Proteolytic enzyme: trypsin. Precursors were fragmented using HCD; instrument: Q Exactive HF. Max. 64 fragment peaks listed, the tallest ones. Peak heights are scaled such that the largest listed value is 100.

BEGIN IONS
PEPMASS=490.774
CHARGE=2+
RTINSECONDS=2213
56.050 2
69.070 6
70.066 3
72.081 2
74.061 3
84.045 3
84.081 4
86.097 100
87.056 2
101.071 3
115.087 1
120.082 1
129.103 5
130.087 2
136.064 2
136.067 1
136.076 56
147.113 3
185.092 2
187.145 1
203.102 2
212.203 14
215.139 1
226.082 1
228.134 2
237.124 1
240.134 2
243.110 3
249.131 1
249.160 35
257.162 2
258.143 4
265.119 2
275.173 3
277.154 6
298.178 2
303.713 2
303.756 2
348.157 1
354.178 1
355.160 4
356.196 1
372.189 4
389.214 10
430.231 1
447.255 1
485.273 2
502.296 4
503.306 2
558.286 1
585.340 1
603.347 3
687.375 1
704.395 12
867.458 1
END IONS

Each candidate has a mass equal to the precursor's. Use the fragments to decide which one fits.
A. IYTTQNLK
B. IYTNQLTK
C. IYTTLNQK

C, which is IYTTLNQK. The number of matched b and y ions is 6 for A, 5 for B and 8 for C.

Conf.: 99%
Fragment annotation:
147.11,y1 +K
275.17,y2 +Q
389.21,y3 +N
502.30,y4 +L
603.35,y5 +T
704.40,y6 +T
867.46,y7 +Y
277.15,b2 +IY
129.10,y1-H2O
130.09,y1-NH3
257.16,y2-H2O
258.14,y2-NH3
372.19,y3-NH3
485.27,y4-NH3
585.34,y5-H2O
687.38,y6-NH3
249.16,a2
185.09,internal TT-H2O
187.15,internal TL-CO
203.10,internal TT
215.14,internal TL
228.13,internal LN
237.12,internal YT-CO
243.11,internal NQ
265.12,internal YT
356.20,internal LNQ
430.23,internal TTLN
74.06,imm T
84.05,imm Q-NH3
84.08,imm K-NH3
86.10,imm L/I
87.06,imm N
101.07,imm Q
136.08,imm Y